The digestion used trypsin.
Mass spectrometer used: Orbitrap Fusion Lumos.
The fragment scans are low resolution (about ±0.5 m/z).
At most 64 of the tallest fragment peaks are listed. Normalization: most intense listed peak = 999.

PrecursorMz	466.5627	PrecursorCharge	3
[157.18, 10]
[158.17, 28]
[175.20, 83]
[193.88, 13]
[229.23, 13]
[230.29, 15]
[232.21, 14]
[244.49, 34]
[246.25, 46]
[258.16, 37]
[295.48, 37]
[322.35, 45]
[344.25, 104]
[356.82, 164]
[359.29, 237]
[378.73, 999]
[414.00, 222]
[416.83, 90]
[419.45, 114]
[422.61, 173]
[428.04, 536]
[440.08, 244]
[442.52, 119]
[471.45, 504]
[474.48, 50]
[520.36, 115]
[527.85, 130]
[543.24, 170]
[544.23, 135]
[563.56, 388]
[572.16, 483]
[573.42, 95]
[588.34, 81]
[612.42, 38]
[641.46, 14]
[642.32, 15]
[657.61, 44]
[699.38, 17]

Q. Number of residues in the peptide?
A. Residues: 9.

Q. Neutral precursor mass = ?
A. It comes to 1396.666 Da, via (m/z − 1.00728) × 3.

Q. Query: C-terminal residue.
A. That is arginine (R).

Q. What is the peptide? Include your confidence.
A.
- (+229.16)-REQS(+79.97)NDIAR, near certain, 99%

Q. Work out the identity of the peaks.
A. 175.20 [y_1], 246.25 [y_2], 359.29 [y_3], 474.48 [y_4], 588.34 [y_5], 442.52 [y_7(2+)], 258.16 [b_2(2+)], 322.35 [b_3(2+)], 520.36 [b_6(2+)], 612.42 [b_8(2+)], 158.17 [y_1-17], 356.82 [b_4-98(2+)], 414.00 [b_5-98(2+)], 471.45 [b_6-98(2+)], 527.85 [b_7-98(2+)], 563.56 [b_8-98(2+)]